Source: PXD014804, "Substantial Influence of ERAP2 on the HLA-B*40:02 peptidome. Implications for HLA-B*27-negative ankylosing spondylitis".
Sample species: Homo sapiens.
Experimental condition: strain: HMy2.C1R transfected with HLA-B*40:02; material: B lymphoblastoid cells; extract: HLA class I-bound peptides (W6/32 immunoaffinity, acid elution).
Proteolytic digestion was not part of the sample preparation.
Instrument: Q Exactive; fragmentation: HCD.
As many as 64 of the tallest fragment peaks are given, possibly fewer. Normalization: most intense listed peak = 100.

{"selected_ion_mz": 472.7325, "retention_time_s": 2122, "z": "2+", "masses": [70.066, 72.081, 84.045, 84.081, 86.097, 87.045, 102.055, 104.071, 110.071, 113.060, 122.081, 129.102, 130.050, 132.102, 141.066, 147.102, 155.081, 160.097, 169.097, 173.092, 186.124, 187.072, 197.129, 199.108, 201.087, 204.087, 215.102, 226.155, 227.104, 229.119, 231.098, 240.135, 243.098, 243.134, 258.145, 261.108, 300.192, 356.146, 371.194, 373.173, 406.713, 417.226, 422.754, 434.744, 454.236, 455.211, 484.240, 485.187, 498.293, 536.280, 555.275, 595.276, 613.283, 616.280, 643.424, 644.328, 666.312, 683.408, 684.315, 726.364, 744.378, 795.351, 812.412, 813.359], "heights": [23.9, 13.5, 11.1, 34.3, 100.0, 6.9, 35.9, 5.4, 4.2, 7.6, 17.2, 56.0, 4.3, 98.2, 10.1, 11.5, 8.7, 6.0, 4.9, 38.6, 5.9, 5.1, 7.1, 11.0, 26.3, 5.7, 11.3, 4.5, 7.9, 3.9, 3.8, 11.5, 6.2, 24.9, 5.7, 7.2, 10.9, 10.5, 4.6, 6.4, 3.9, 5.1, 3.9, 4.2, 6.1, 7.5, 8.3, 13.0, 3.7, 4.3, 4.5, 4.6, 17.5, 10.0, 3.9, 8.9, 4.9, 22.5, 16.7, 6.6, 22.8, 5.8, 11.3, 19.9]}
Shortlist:
- AEKPEEEL 99%
Calculated monoisotopic mass: 943.4498 Da
Error: +0.6 ppm
Intensity explained: 62%
Cleavages seen: 5 of 7
Protein match: Mitochondrial import receptor subunit TOM22 homolog (TOMM22, Q9NS69)
Neutral mass: 943.450 Da
Residues whose order the peaks leave open: A1-E2, P4-E5
Fragment ions: P immonium = 70.066 | E-H2O immonium = 84.045 | K-NH3 immonium = 84.081 | L/I immonium = 86.097 | E immonium = 102.055 | y1+ = 132.102 | a2+ = 173.092 | internal PE-CO = 199.108 | b2+ = 201.087 | internal KP = 226.155 | internal PE = 227.104 | internal EK-H2O = 240.135 | y2-H2O+ = 243.134 | internal EK = 258.145 | internal PEE = 356.146 | internal EKPE = 484.240 | internal PEEE = 485.187 | b5+ = 555.275 | y5+ = 616.280 | b6-H2O+ = 666.312 | b6+ = 684.315 | y6-H2O+ = 726.364 | y6+ = 744.378 | b7-H2O+ = 795.351 | b7+ = 813.359